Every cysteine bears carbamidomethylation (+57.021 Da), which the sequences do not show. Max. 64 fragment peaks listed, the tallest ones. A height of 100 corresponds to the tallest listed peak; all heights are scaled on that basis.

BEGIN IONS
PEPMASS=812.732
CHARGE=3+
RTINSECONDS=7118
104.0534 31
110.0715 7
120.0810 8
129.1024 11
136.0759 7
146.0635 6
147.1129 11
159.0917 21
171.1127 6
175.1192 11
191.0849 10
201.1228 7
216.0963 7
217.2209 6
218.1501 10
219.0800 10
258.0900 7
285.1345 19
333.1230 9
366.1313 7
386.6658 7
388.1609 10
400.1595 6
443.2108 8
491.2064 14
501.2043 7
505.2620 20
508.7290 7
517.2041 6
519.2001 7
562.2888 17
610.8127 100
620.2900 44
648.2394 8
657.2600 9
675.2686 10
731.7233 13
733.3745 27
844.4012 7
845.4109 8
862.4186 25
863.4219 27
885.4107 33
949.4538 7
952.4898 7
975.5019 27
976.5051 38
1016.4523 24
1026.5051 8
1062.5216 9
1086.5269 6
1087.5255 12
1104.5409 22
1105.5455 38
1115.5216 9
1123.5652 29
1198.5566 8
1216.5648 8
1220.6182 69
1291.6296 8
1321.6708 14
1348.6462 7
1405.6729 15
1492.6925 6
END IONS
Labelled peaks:
610.81	y(11)++
1220.62	y(11)
1105.55	y(10)-H2O
885.41	b(8)
104.05	Imm-M
1123.57	y(10)
1016.45	b(9)
159.09	Imm-W
285.13	b(2)
562.29	y(10)++
1321.67	y(12)
1087.53	a(10)
175.12	y(1)
675.27	b(6)
1115.52	b(10)
657.26	b(6)-H2O
1216.56	b(11)
120.08	Imm-F
1026.51	y(9)
443.21	b(8)++
1198.56	b(11)-H2O
386.67	b(7)++
508.73	b(9)++
110.07	Imm-H
201.12	int(VT)
501.20	b(4)
171.11	int(AV)
400.16	b(3)
Proposed peptides:
#1 FHDTSSPLMVTPPSAEAHWAVR (confidence 0.99)
Calculated monoisotopic mass: 2435.1692 Da; Intensity explained: 53%; Bond coverage: 12 of 21; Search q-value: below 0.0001; Protein match: Epidermal growth factor receptor substrate 15-like 1 (EPS15L1, Q9UBC2); Protein positions: 103-124; Species: Homo sapiens

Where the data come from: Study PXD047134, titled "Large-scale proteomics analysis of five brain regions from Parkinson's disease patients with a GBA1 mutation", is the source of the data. Sample source (organism): Homo sapiens. Recorded for this sample: material: brain tissue; clinical group: idiopathic Parkinson's disease. For digestion, trypsin was used. Instrument used: Q Exactive HF. Fragmentation used: HCD.